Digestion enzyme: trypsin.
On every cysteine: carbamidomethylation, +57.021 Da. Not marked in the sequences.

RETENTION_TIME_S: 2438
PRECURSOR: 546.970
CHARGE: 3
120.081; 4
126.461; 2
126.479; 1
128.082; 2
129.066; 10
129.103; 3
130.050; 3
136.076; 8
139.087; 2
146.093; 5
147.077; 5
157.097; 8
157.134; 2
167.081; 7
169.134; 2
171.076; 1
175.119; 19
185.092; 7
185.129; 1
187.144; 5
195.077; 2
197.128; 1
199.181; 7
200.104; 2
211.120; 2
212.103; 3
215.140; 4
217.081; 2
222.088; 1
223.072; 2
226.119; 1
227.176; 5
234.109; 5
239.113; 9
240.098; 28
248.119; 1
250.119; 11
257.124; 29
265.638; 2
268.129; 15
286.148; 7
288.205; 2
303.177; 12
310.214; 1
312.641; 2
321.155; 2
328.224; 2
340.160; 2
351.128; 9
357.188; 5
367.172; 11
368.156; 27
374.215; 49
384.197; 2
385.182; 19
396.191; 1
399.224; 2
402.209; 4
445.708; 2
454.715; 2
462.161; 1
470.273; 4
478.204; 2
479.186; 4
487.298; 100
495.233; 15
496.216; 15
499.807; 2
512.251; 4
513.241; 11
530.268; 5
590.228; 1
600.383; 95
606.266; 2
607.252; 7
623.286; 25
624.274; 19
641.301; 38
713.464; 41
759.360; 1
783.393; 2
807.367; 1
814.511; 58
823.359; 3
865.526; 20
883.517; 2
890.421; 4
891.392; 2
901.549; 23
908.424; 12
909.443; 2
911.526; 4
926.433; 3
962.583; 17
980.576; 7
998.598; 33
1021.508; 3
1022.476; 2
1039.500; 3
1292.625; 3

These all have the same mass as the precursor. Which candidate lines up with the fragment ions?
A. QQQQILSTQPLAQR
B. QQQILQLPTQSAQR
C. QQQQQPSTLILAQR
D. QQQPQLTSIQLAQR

Option C. In terms of matched b and y ions, the counts are 7 for A, 5 for B, 15 for C and 6 for D.

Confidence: firm
Labelled peaks: 157.097 -> int. PS-CO, 157.134 -> int. LA-CO, 167.081 -> int. PS-H2O, 175.119 -> y1, 185.092 -> int. PS, 185.129 -> int. LA, 187.144 -> int. TL-CO, 197.128 -> int. TL-H2O, 199.181 -> int. LI-CO, 200.104 -> int. AQ, 215.140 -> int. TL, 226.119 -> int. QP, 227.176 -> int. LI, 239.113 -> b2-H2O, 240.098 -> b2-NH3, 257.124 -> b2, 286.148 -> y2-NH3, 303.177 -> y2, 310.214 -> int. TLI-H2O, 328.224 -> int. TLI, 357.188 -> a3, 367.172 -> b3-H2O, 368.156 -> b3-NH3, 374.215 -> y3, 385.182 -> b3, 399.224 -> int. PSTL, 470.273 -> y4-NH3, 487.298 -> y4, 495.233 -> b4-H2O, 496.216 -> b4-NH3, 499.807 -> y9^2, 513.241 -> b4, 600.383 -> y5, 623.286 -> b5-H2O, 624.274 -> b5-NH3, 641.301 -> b5, 713.464 -> y6, 807.367 -> b7-H2O, 814.511 -> y7, 901.549 -> y8, 908.424 -> b8-H2O, 926.433 -> b8, 998.598 -> y9, 1021.508 -> b9-H2O